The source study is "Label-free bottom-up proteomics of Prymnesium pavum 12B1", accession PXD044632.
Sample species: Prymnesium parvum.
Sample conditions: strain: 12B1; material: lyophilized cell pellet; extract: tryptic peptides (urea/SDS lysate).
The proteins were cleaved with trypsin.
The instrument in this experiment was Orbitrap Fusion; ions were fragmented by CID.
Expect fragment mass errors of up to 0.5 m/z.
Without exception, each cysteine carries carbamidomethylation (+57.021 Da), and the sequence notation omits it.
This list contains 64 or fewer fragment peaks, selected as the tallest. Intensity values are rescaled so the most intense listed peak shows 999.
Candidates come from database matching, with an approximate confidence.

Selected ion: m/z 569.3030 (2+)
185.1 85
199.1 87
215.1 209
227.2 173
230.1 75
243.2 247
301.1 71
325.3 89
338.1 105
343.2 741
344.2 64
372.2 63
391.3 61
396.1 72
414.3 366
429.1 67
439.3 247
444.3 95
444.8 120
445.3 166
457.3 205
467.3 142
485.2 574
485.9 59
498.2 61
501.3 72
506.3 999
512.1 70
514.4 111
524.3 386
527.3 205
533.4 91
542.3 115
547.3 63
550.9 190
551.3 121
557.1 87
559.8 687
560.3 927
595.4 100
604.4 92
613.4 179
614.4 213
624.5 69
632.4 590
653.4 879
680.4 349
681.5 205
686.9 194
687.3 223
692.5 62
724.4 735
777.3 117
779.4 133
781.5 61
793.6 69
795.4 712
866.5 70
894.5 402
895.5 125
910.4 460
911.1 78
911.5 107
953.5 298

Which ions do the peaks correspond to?
b2: 185.1
b4-H2O or y3-H2O: 325.3
y3 or b4: 343.2
b5-H2O: 396.1
b5: 414.3
a6: 457.3
b6-H2O: 467.3
b6: 485.2
y4: 506.3
p-H2O(2+): 560.3
b7-H2O: 614.4
b7: 632.4
y5: 653.4
y6: 724.4
y7: 795.4
y8: 866.5
y9: 953.5

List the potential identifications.
AISAAAFYPAR (0.99)